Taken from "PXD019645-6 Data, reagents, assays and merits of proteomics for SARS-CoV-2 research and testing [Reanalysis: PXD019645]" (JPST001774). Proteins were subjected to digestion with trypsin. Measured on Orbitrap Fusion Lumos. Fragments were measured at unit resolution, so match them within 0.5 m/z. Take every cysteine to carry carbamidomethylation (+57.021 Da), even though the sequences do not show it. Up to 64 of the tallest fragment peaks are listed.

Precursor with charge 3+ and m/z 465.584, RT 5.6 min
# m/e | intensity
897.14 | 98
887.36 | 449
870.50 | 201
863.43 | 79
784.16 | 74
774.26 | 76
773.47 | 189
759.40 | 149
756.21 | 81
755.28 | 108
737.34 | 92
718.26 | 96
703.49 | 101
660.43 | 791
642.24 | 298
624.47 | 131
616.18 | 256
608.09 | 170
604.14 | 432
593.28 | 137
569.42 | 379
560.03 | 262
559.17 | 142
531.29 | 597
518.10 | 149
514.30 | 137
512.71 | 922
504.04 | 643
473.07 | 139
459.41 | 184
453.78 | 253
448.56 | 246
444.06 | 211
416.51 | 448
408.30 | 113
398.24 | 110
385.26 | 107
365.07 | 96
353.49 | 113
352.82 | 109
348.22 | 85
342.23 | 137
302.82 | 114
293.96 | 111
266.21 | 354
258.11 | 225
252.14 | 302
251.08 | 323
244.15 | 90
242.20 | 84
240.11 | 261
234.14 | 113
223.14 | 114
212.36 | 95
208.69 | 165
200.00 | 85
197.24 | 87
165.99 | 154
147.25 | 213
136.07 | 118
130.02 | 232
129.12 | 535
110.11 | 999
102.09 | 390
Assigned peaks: 102.09 [a(1)] | 110.11 [Imm-H] | 129.12 [y(1)-H2O] | 147.25 [y(1)] | 208.69 [y(3) 2+] | 240.11 [b(2)-H2O] | 242.20 [y(2)-H2O] | 258.11 [b(2)] | 266.21 [y(4) 2+] | 398.24 [y(3)-H2O] | 416.51 [y(3)] | 512.71 [y(8) 2+] | 514.30 [y(4)-NH3] | 531.29 [y(4)] | 569.42 [y(9) 2+] | 660.43 [y(5)] | 773.47 [y(6)] | 887.36 [y(7)]
Rank 1: EQIHNLEDRLK
ID confidence: 0.99
Next best: -
Mods: none
Intensity explained: 49%
Neutral mass: 1393.730 Da
Residues the ladder does not order: E1-Q2, R9-L10